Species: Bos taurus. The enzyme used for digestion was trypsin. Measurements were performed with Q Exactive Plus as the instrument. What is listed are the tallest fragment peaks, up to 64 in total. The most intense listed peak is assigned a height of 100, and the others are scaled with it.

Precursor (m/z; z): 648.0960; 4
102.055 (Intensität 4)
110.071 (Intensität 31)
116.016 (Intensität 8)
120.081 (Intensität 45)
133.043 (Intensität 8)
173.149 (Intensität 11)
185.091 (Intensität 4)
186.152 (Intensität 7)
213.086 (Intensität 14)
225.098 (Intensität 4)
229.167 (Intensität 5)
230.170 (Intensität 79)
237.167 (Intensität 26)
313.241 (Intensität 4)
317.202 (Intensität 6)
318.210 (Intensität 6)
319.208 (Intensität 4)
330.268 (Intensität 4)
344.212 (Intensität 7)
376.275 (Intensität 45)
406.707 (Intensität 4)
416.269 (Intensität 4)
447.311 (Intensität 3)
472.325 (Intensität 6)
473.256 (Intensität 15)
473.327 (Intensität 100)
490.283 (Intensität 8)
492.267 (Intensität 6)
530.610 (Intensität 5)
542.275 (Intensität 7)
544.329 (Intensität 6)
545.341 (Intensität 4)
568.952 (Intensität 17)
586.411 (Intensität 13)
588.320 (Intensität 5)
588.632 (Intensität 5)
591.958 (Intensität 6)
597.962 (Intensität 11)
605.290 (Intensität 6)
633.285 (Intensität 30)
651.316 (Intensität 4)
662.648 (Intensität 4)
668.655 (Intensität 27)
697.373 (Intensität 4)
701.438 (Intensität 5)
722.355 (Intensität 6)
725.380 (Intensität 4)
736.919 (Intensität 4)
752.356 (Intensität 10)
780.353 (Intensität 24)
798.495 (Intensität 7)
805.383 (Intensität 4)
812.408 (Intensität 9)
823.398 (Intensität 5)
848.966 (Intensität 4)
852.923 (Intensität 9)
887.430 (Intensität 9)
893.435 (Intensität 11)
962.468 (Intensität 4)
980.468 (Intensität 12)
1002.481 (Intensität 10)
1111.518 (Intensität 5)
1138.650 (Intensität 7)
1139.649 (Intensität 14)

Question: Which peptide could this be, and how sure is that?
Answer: {"[TMT6plex]-NEC[Carbamidomethyl]FLSHK[TMT6plex]DDSPDLPK[TMT6plex]": 0.99}

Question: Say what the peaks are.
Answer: 376.275 y1, 473.327 y2, 237.167 y2++, 586.411 y3, 701.438 y4, 798.495 y5, 736.919 y9++, 848.966 y11++, 344.212 b1, 473.256 b2, 633.285 b3, 780.353 b4, 893.435 b5, 980.468 b6, 492.267 b8+++, 530.610 b9+++, 852.923 b10++, 568.952 b10+++, 597.962 b11+++, 1002.481 b13++, 668.655 b13+++, 887.430 b11-H2O++, 605.290 a3, 752.356 a4, 185.091 internal SP, 213.086 internal PD, 225.098 internal SH, 588.320 internal K[TMT6plex]DD, 725.380 internal HK[TMT6plex]DD, 102.055 E immonium, 110.071 H immonium, 120.081 F immonium, 133.043 C(cam) immonium, 230.170 whole tag